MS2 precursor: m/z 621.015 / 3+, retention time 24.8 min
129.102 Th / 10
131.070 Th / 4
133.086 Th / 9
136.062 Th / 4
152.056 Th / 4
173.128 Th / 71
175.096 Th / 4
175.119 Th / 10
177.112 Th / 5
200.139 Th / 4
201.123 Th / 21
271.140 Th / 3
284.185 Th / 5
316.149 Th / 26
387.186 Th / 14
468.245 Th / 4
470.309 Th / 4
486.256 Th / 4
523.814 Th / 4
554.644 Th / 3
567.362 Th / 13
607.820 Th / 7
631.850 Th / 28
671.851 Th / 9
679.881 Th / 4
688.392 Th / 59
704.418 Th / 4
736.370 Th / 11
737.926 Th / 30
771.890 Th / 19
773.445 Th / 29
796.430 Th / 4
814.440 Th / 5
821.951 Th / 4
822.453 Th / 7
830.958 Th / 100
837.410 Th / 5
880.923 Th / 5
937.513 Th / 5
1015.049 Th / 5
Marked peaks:
175.119  y1
470.309  y4
567.362  y5
284.185  y5++
704.418  y6
523.814  y9++
631.850  y11++
688.392  y12++
737.926  y13++
773.445  y14++
830.958  y15++
201.123  b2
316.149  b3
387.186  b4
486.256  b5
679.881  y12-NH3++
821.951  y15-H2O++
822.453  y15-NH3++
468.245  b5-H2O
173.128  a2
Proposed peptide: SLDAVLSEVSRHPPVVR, probability 0.99
Mods: none | Formula: C81H137N25O25 | Theoretical neutral mass: 1860.0217 Da | Share of listed intensity explained: 78% | From protein: Superoxide dismutase (CCNA_01855, A0A0H3C8Y7) | Residues: 87-103 | Precursor neutral mass: 1860.023 Da

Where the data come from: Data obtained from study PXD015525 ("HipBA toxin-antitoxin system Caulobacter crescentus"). organism=Caulobacter vibrioides NA1000. enzyme=trypsin. These are HCD spectra acquired on Q Exactive.